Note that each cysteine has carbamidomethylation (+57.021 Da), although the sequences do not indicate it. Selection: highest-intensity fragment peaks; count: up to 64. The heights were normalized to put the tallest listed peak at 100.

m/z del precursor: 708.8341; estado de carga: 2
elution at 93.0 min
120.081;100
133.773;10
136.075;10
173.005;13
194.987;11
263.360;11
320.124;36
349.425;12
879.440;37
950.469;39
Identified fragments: 879.44 = y8, 950.47 = y9, 320.12 = b3, 120.08 = imm. F
Putative peptide: GDFFASEQSTTVK
Conf.: probable
Close rivals: none
Chemical formula: C62H93N15O23 | Theoretical neutral mass: 1415.6569 Da | Mass error: -2.3 ppm | Intensity explained: 76% | Protein match: Isocitrate dehydrogenase (NADP(+)) (IDH1, B8BR03) | Residues: 105-117 | Observed mass: 1415.654 Da | Residues whose order the peaks leave open: G1-F3, S6-K13

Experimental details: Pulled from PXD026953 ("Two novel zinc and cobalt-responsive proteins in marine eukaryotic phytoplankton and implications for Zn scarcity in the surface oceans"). Experimental condition: organism: Thalassiosira pseudonana; strain: CCMP1335; material: whole cells; treatment: zinc added (no cobalt); time: log phase; medium: EDTA-buffered trace metal seawater medium. The protein sample was treated with trypsin for digestion. The instrument was Q Exactive.